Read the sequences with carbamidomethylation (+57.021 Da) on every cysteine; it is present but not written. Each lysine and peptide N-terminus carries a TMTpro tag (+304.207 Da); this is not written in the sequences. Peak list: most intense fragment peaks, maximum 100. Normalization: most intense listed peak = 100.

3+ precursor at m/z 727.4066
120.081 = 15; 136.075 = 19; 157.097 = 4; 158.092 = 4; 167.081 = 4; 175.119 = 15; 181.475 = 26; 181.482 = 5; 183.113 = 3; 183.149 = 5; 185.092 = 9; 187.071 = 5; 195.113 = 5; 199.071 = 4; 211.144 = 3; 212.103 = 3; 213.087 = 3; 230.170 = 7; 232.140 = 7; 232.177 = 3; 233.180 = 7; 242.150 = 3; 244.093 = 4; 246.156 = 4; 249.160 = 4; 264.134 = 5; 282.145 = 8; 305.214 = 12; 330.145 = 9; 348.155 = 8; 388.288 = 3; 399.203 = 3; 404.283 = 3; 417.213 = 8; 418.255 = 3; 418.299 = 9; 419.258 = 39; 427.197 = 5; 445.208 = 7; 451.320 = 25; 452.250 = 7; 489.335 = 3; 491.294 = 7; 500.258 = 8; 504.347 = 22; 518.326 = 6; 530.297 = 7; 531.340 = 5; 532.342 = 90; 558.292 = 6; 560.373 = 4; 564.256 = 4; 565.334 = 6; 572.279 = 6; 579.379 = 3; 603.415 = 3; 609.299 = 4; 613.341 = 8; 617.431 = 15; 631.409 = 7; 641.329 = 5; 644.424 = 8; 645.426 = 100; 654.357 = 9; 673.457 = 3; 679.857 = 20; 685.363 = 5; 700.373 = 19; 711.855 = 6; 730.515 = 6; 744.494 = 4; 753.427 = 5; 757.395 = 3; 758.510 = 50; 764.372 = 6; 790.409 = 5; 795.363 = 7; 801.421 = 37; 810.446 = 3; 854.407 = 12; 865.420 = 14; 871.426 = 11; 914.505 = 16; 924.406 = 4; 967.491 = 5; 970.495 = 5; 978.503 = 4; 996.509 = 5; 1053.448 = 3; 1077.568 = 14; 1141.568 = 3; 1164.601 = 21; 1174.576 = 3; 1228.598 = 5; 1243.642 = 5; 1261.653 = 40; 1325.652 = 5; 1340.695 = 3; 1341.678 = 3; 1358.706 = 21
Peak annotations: 175.12 (y1+), 564.26 (y4+), 764.37 (y6+), 865.42 (y7+), 978.50 (y8+), 1141.57 (y9+), 1228.60 (y10+), 1325.65 (y11+), 711.86 (y12++), 419.26 (b1+), 532.34 (b2+), 645.43 (b3+), 758.51 (b4+), 158.09 (y1-NH3+), 500.26 (y4-CH4SO+), 613.34 (y5-CH4SO+), 700.37 (y6-CH4SO+), 801.42 (y7-CH4SO+), 914.51 (y8-CH4SO+), 1077.57 (y9-CH4SO+), 1164.60 (y10-CH4SO+), 1261.65 (y11-CH4SO+), 1358.71 (y12-CH4SO+), 679.86 (y12-CH4SO++), 504.35 (a2+), 617.43 (a3+), 730.52 (a4+), 264.13 (PPS-H2O internal), 282.15 (PPS internal), 330.15 (PSY-H2O internal), 348.16 (PSY internal), 445.21 (PPSY internal), 558.29 (PPSYL internal), 136.08 (imm Y), 305.21 (tag ion)
Top hit: NLIIPPSYLTSINQM[+15.9949]R (prob. 99%)
Modified residues: oxidation on M15 | Calculated mass: 2179.1996 Da | Intensity explained: 64% | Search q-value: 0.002 | Precursor neutral mass: 2179.198 Da

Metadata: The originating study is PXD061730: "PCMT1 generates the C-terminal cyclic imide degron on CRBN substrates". Species in the dataset: Homo sapiens and Mus musculus. Experimental condition: run type: fraction series; material: hippocampus; tmt channels: wild type and Crbn knockout mice (4 each); fraction: 14. The protease used was trypsin. Mass spectrometer: Orbitrap Eclipse. Fragmentation method: HCD.